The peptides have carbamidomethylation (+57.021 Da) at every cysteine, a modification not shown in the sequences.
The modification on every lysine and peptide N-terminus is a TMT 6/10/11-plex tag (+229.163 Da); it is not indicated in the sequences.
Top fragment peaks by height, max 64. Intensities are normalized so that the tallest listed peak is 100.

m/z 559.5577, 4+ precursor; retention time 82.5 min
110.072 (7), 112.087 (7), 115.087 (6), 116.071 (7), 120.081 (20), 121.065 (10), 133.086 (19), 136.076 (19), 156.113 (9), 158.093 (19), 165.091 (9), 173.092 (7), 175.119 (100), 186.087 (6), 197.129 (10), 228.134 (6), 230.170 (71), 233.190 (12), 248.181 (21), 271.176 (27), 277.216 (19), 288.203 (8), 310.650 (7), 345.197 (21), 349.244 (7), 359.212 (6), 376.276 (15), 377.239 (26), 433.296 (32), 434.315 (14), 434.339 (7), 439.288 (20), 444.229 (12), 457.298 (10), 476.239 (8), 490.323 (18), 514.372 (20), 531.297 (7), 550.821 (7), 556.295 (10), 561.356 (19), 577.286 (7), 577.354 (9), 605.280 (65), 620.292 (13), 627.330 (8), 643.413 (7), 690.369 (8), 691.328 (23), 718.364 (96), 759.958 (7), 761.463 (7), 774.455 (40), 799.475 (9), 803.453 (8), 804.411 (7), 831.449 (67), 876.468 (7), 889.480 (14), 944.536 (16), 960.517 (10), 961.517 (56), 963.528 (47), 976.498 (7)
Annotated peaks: y1 (376.28); y2 (433.30); y3 (561.36); b3 (620.29); b4 (691.33); b5 (804.41); b7 (976.50); b3-64 (556.30); b4-64 (627.33); cleaved tag (230.17)
Match: M[Oxidation]QDAITAVINASDVQGK
ID confidence: probable, 90%
Mods: oxidation on M1; Precursor error: +1.5 ppm; Explained intensity: 17%; Bonds covered: 7 of 16; Protein match: Allophycocyanin beta chain (apcB, P06113); Residues whose order the peaks leave open: M1-D3, T6-A7, V8-V14
Likely co-fragmented peptide: DMEIILR/2 at m/z 559.83, with y1 (175.12); y2 (288.20); b2 (476.24); y4 (514.37); b3 (605.28); y5 (643.41); b4 (718.36); y6 (774.46); b5 (831.45); b6 (944.54)

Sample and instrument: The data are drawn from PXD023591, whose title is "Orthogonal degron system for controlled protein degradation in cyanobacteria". Species of origin: Synechococcus elongatus PCC 7942 = FACHB-805. The protease here was trypsin.